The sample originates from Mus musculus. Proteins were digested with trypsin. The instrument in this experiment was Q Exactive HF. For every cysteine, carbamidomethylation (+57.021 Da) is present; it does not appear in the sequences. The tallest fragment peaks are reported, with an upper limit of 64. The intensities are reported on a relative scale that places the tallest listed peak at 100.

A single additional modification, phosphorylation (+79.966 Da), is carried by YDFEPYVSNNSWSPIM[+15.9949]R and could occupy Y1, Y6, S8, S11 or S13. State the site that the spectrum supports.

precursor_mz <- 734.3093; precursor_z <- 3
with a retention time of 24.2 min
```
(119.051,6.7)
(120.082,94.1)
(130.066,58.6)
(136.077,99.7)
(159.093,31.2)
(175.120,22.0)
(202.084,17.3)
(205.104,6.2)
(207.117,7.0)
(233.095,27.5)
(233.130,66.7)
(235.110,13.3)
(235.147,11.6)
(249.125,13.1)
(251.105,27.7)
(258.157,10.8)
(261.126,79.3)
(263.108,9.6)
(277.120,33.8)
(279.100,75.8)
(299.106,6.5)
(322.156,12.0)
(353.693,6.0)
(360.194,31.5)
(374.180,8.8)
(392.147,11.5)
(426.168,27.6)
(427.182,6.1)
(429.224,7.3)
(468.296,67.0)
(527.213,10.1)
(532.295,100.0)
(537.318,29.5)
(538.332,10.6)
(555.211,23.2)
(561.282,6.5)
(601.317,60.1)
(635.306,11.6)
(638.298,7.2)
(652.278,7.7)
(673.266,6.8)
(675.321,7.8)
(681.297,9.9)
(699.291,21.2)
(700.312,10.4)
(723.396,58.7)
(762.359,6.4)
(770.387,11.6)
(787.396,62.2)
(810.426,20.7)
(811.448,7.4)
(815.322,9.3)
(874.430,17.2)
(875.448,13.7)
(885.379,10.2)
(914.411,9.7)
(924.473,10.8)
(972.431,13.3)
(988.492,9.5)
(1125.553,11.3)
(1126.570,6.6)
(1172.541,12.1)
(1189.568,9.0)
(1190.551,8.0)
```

The evidence from y5 at 699.291 and y6 at 885.379 fits S13 and not S11. Putting the modification on S13 matches y5 at 699.291 and y6 at 885.379; putting it on S8 does not. The evidence from y5 at 699.291, y6 at 885.379 and b7 at 914.411 fits S13 and not Y6. The modification resides on S13; written in full, YDFEPYVSNNSWS[+79.9663]PIM[+15.9949]R.

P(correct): 99%
Annotation:
175.120 y1
322.156 y2
532.295 y4
699.291 y5
885.379 y6
279.100 b2
426.168 b3
555.211 b4
815.322 b6
914.411 b7
258.157 y2-64
468.296 y4-64
601.317 y5-98
787.396 y6-98
874.430 y7-98
251.105 a2
527.213 a4
202.084 internal SN
233.130 internal PY-28
249.125 internal FE-28
261.126 internal PY
277.120 internal FE
360.194 internal PYV
392.147 internal DFE
120.082 F immonium
136.077 Y immonium
159.093 W immonium